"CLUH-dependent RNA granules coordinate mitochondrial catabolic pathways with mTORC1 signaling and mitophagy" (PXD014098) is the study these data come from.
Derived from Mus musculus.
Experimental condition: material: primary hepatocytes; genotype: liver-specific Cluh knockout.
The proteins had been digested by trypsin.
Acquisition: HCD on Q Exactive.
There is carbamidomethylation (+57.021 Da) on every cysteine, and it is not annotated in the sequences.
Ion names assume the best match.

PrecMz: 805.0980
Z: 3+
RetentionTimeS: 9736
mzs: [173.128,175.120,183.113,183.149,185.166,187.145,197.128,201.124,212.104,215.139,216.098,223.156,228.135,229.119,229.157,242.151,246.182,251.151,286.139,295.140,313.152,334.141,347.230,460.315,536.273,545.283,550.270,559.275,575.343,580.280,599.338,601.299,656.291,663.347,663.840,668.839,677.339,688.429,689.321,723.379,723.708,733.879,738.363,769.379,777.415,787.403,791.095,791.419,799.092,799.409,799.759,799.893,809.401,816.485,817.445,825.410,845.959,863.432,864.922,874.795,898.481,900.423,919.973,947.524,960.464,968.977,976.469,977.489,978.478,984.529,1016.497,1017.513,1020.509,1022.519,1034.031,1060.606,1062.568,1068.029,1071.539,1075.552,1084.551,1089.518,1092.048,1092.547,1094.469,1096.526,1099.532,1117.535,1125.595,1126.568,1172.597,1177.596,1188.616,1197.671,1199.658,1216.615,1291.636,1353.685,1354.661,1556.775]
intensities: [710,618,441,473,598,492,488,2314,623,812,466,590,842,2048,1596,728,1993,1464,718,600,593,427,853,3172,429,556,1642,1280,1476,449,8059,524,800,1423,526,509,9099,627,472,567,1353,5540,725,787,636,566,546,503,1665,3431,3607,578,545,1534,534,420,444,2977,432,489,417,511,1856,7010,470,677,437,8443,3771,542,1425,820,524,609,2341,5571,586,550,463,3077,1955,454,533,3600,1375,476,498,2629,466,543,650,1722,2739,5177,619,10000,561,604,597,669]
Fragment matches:
- 246.18: y2 +VK
- 347.23: y3 +T
- 460.32: y4 +I
- 575.34: y5 +D
- 688.43: y6 +L
- 816.49: y7 +Q
- 947.52: y8 +M
- 1060.61: y9 +L
- 1197.67: y10 +H
- 599.34: y10++
- 1016.50: b8
- 1117.54: b9 +T
- 559.28: b9++
- 1216.62: b10 +V
- 1353.69: b11 +H
- 677.34: b11++
- 733.88: b12++ +L
- 799.41: b13++ +M
- 863.43: b14++ +Q
- 919.97: b15++ +L
- 977.49: b16++ +D
- 1034.03: b17++ +I
- 1084.55: b18++ +T
- 229.16: y2-NH3
- 845.96: y15-NH3++
- 1099.53: b9-H2O
- 550.27: b9-H2O++
- 968.98: b16-NH3++
- 1075.55: b18-H2O++
- 1188.62: a10
- 799.09: precursor-H2O+++
- 173.13: TV-CO internal
- 183.11: TV-H2O internal
- 187.15: IT-CO internal
- 197.13: VP internal
- 201.12: TV internal
- 212.10: PN internal
- 215.14: IT internal
- 216.10: NT internal
- 223.16: HL-CO internal
- 229.12: EV internal
- 242.15: QL internal
- 251.15: HL internal
- 295.14: PNT-H2O internal
- 313.15: PNT internal
Peptide matches:
1) AWYREVPNTVHLMQLDITVK (very strong)
Modifications: none | Calculated monoisotopic mass: 2412.2624 Da | Bond coverage: 11 of 19 | Observed mass: 2412.272 Da | Residues whose order the peaks leave open: A1-N8, V19-K20